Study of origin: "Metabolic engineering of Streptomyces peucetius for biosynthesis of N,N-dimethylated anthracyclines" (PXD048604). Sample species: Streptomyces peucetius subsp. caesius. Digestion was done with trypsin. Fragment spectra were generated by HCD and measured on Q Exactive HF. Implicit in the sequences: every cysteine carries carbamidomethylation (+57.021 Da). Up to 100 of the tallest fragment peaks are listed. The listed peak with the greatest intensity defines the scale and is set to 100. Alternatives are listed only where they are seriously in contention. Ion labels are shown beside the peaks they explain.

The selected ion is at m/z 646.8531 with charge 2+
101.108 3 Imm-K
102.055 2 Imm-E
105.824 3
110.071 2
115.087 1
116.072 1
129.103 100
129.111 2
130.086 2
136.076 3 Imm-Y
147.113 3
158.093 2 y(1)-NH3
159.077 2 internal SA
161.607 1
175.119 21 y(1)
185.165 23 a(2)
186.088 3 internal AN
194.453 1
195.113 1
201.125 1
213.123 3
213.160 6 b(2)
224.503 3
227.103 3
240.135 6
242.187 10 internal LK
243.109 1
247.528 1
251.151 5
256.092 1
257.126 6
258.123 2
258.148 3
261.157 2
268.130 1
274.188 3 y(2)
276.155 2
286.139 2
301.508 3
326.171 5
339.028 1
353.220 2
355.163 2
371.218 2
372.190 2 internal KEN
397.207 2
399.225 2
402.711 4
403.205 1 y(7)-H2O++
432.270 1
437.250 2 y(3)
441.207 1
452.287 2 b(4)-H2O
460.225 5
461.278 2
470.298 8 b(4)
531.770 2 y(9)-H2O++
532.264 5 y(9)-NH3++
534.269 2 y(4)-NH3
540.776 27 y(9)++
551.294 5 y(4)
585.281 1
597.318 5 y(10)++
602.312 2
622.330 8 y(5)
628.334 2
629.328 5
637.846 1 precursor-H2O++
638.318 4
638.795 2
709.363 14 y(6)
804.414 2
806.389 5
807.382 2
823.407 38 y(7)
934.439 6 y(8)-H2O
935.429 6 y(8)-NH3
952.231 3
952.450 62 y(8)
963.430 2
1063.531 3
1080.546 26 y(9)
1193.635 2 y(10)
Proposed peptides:
- VLKENSANYVR: 0.99
Chemical formula: C56H93N17O18
Calculated monoisotopic mass: 1291.6884 Da
Neutral mass: 1291.692 Da
Order taken from the database: none